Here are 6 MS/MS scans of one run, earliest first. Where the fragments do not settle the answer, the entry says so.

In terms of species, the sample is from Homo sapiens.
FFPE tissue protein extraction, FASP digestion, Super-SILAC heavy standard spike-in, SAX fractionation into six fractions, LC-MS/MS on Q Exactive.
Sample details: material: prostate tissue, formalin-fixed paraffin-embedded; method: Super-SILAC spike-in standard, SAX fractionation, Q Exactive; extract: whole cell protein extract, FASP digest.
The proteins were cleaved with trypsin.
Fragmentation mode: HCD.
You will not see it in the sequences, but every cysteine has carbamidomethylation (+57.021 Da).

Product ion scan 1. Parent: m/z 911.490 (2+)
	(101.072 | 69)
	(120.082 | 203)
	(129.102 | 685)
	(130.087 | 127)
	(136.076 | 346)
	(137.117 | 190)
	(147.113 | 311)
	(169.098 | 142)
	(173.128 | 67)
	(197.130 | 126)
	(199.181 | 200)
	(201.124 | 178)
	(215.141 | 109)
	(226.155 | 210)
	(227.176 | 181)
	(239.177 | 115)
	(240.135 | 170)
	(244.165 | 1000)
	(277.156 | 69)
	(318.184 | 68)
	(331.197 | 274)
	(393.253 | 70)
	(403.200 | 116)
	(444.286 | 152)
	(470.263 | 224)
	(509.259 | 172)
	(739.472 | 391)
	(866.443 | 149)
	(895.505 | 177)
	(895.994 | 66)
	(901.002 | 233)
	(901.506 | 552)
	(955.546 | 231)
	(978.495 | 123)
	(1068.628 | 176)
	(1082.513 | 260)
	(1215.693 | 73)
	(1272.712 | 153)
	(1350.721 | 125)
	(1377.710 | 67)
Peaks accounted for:
mz,ion
147.11,y1
244.17,y2
331.20,y3
444.29,y4
739.47,y7
955.55,y9
1068.63,y10
1215.69,y11
1272.71,y12
866.44,b7
1082.51,b9
1377.71,b12
129.10,y1-H2O
130.09,y1-NH3
226.16,y2-H2O
403.20,b3-H2O
173.13,LS-CO internal
197.13,PV internal
201.12,LS internal
215.14,IT internal
101.07,imm Q
120.08,imm F
136.08,imm Y
Peptide call: KYEQGFITDPVVLSPK via the M+1 peak
Est. probability: 90%

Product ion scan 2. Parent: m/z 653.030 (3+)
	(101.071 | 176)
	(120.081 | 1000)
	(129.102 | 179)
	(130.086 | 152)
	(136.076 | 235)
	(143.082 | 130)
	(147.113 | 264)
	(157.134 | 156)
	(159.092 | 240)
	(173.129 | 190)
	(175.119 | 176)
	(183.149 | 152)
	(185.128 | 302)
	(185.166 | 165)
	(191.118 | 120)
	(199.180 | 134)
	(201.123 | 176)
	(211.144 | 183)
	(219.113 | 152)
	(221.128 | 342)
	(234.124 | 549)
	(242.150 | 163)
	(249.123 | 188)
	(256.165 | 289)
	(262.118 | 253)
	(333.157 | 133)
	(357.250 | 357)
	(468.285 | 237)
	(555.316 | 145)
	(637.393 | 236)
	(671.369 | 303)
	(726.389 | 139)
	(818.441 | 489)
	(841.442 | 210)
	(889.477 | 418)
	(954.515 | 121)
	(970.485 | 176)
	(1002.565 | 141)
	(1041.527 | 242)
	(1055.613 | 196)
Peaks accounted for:
mz,ion
147.11,y1
357.25,y3
671.37,y6
818.44,y7
889.48,y8
1002.57,y9
143.08,b2
256.17,b3
841.44,b9
129.10,y1-H2O
130.09,y1-NH3
468.29,y4-NH3
157.13,AL-CO internal
183.15,PI-CO internal
185.13,AL internal
191.12,AF-CO internal
211.14,PI internal
219.11,AF internal
101.07,imm Q
120.08,imm F
Peptide call: AALVDQSGVLLAFADQPIK via the M+1 peak
Est. probability: 90%

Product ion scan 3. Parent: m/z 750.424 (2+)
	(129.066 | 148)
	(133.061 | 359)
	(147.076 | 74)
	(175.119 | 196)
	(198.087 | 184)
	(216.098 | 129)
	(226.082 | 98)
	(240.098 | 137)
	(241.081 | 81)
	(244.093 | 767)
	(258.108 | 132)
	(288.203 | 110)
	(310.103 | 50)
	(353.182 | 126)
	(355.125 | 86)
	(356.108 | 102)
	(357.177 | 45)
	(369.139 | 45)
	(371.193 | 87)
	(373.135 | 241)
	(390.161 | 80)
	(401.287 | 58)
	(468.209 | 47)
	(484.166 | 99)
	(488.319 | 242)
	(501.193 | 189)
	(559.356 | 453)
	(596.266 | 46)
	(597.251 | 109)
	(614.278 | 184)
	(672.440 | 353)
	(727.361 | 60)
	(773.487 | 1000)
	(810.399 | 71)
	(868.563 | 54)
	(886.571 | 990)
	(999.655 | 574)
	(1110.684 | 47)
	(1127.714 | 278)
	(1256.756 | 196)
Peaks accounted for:
mz,ion
175.12,y1
288.20,y2
401.29,y3
488.32,y4
559.36,y5
672.44,y6
773.49,y7
886.57,y8
999.66,y9
1127.71,y10
1256.76,y11
244.09,b2
373.14,b3
501.19,b4
614.28,b5
727.36,b6
868.56,y8-H2O
1110.68,y10-NH3
226.08,b2-H2O
355.13,b3-H2O
356.11,b3-NH3
484.17,b4-NH3
596.27,b5-H2O
597.25,b5-NH3
810.40,b7-H2O
216.10,a2
240.10,QE-H2O internal
258.11,QE internal
353.18,EQL-H2O internal
371.19,EQL internal
Peptide call: N[Deamidated]QEQLLTLASILR
Est. probability: 65%
Runners-up: NQ[Deamidated]EQLLTLASILR - 35%

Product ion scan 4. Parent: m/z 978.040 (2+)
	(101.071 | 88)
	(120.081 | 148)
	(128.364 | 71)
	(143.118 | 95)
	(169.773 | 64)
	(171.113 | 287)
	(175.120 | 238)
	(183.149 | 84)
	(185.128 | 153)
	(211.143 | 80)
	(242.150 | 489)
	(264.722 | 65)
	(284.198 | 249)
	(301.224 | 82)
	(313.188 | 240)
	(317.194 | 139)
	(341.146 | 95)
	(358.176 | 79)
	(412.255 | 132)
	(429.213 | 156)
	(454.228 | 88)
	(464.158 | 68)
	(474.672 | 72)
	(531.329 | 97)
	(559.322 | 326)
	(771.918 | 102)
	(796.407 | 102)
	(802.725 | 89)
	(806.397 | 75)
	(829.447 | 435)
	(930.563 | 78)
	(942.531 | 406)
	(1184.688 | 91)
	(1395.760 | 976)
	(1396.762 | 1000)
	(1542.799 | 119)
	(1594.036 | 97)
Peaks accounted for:
mz,ion
175.12,y1
317.19,y3
829.45,y9
942.53,y10
1395.76,y14
771.92,y15(2+)
171.11,b2
284.20,b3
412.26,b4
559.32,b5
143.12,a2
531.33,a5
185.13,AL internal
242.15,LQ internal
313.19,ALQ internal
341.15,PDQ internal
454.23,PDQL internal
101.07,imm Q
120.08,imm F
1396.76,y14 isotope
Peptide call: VALQFPDQLLGDAVAVAAR via the M+1 peak
Est. probability: 90%

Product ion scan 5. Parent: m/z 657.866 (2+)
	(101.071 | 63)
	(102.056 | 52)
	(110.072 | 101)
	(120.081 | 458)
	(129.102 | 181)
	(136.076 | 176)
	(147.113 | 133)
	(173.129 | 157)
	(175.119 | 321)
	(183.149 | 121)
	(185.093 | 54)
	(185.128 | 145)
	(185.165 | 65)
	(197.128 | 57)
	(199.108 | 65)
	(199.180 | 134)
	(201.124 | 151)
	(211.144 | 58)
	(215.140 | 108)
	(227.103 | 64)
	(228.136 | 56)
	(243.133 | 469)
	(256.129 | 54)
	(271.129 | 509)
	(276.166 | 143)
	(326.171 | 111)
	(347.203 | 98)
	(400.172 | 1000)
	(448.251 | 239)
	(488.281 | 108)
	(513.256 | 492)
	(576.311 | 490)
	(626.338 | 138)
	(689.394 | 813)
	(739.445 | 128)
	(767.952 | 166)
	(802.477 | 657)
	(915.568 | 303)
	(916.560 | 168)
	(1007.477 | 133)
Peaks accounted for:
mz,ion
175.12,y1
276.17,y2
347.20,y3
448.25,y4
576.31,y5
689.39,y6
802.48,y7
915.57,y8
271.13,b2
400.17,b3
513.26,b4
626.34,b5
243.13,a2
101.07,imm Q
102.06,imm E
Peptide call: [Acetyl]-DLELLIQTATR
Est. probability: 99%

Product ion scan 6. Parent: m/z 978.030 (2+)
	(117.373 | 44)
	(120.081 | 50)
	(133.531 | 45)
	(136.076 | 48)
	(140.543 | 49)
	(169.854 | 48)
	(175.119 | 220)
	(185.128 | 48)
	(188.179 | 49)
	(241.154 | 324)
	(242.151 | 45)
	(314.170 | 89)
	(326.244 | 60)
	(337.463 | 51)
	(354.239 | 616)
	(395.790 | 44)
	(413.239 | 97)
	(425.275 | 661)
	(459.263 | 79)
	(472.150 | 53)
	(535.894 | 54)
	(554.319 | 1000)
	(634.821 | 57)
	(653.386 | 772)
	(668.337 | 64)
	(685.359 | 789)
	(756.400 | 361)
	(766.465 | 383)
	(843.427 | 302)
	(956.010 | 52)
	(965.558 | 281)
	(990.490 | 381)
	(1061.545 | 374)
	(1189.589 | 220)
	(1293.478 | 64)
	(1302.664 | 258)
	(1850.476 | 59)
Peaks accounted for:
mz,ion
175.12,y1
459.26,y4
685.36,y6
756.40,y7
843.43,y8
990.49,y9
1061.55,y10
1189.59,y11
1302.66,y12
241.15,b2
354.24,b3
425.28,b4
554.32,b5
653.39,b6
766.47,b7
965.56,b9
668.34,y6-NH3
326.24,a3
185.13,LA internal
242.15,IQ internal
314.17,LAE internal
413.24,VLAE internal
120.08,imm F
Peptide call: [Acetyl]-VVLAEVIQAFSAPENAVR
Est. probability: 99%